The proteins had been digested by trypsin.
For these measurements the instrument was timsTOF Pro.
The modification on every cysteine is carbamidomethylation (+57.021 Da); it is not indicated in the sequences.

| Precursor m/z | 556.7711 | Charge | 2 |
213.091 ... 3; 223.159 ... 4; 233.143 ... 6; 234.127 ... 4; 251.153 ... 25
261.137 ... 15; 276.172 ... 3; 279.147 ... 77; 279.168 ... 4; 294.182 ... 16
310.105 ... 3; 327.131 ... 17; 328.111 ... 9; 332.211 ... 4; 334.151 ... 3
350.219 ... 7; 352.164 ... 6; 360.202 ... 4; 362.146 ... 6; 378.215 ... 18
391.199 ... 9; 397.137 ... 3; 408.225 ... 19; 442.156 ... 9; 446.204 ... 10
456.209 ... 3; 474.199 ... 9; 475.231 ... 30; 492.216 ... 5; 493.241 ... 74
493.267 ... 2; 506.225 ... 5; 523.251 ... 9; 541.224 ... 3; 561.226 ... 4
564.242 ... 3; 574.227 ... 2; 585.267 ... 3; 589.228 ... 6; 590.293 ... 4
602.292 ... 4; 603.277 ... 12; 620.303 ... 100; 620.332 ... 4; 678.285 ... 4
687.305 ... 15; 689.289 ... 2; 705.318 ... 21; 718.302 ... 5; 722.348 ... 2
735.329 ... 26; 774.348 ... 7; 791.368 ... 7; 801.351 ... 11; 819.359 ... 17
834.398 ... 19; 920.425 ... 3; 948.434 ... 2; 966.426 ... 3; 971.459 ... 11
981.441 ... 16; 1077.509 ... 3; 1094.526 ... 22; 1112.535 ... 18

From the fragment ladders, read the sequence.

Charge 2+ and m/z 556.7711 put the neutral mass of the precursor at 1111.528 Da.

The y series goes from the C-terminus, and its starting value is water plus a proton (19.018):
y2 294.182: +275.164 = a gap that fits F + K (order open)
y3 408.225: +114.043 = N
y4 523.251: +115.026 = D
y5 620.303: +97.052 = P
y6 735.329: +115.026 = D
y7 834.398: +99.069 = V
y8 971.459: +137.061 = H
Remaining mass between the last y ion and MH+: 141.08 = L/I with the terminal +27.99

b ions, from the N-terminus, starting at a proton (1.007):
b ion 279.147: +278.140 = a gap, left open
b ion 378.215: +99.068 = V
b ion 493.241: +115.026 = D
b ion 590.293: +97.052 = P
b ion 705.318: +115.025 = D
b ion 819.359: +114.041 = N
b ion 966.426: +147.067 = F
Subtract the last b ion from the whole peptide (MH+, less water): 128.10 = K

Record: peptide [+27.9949]-LHVDPDNFK, matched; mass 1111.530 Da, calculated. Note that the steps do not separate L from I.

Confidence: high
Peak labels:
a2	251.153
b2-18	261.137
y2-18	276.172
b2	279.147
y2	294.182
internal PDN	327.131
a3	350.219
internal HVD	352.164
b3-18	360.202
b3	378.215
y3-17	391.199
y3	408.225
internal DPDN	442.156
internal PDNF	474.199
b4-18	475.231
b4	493.241
y4-17	506.225
y4	523.251
b5	590.293
y5-18	602.292
y5-17	603.277
y5	620.303
b6-18	687.305
b6	705.318
y6-17	718.302
y6	735.329
a7	791.368
b7-18	801.351
b7	819.359
y7	834.398
b8-18	948.434
b8	966.426
y8	971.459
precursor	1112.535